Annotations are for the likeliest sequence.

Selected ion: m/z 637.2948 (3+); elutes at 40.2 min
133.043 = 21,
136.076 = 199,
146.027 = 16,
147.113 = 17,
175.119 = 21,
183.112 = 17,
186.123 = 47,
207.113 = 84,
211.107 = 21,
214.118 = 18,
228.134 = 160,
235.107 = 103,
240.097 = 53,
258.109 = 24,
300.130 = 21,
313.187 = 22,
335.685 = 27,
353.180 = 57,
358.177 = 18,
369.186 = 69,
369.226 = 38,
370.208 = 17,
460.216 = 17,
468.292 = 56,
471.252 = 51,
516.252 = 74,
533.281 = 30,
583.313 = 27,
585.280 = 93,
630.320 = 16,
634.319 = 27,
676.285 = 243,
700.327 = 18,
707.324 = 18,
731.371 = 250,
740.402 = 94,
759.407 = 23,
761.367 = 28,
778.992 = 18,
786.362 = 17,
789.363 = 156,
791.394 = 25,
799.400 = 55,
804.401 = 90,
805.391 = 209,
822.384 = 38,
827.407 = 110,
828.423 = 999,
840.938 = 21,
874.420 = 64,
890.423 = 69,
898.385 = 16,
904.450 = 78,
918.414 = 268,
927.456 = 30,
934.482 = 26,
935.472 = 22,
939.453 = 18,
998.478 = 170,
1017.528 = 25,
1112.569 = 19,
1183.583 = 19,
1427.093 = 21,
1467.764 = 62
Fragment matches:
175.12  y1
369.23  y3
468.29  y4
583.31  y5
799.40  y7
927.46  y8
998.48  y9
707.32  y12^2
235.11  b2
207.11  a2
136.08  immonium Y
Ranking:
- YAVYDYHAQTDDVPPR: secure, 99%
Modifications: none; Explained intensity: 17%; Bond coverage: 9 of 15; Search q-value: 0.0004

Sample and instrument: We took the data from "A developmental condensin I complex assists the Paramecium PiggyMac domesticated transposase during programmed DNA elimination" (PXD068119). The sample was sourced from Paramecium tetraurelia. The protein sample was treated with trypsin for digestion. These spectra were measured on timsTOF Pro 2.